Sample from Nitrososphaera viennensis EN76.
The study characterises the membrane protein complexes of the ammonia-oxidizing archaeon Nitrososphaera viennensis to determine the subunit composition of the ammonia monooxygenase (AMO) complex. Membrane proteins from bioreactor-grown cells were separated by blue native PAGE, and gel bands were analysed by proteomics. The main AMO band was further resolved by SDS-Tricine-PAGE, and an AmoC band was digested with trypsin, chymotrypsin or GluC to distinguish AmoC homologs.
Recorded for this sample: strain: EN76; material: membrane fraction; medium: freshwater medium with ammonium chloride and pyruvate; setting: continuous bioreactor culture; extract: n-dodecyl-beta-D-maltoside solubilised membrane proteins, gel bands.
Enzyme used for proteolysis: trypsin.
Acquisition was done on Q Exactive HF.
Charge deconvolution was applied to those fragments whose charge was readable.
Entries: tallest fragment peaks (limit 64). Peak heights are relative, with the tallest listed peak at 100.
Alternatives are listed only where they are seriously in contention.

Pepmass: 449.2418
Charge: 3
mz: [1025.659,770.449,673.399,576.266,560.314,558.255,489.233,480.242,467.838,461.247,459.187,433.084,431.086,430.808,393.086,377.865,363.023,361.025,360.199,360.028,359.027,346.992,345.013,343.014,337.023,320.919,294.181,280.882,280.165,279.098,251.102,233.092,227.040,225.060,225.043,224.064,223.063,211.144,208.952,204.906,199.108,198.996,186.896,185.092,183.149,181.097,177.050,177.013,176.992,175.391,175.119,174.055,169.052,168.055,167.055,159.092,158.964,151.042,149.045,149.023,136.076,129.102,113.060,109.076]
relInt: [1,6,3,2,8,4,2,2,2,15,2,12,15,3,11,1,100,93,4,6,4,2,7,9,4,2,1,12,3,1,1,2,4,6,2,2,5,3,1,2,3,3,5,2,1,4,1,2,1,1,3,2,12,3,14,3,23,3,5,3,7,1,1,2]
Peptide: YDPTVPLVTGQR [probable, 90%]
PTMs: none
Elemental formula: C60H96N16O19
Organism: Nitrososphaera viennensis
Measured neutral mass: 1344.704 Da
Annotated peaks:
immonium Y: 136.076
y1: 175.119
a2: 251.102
b2: 279.098
y3: 360.199
b4-H2O: 459.187
y4: 461.247
b5-H2O: 558.255
y5: 560.314
b5: 576.266
y6: 673.399
y7: 770.449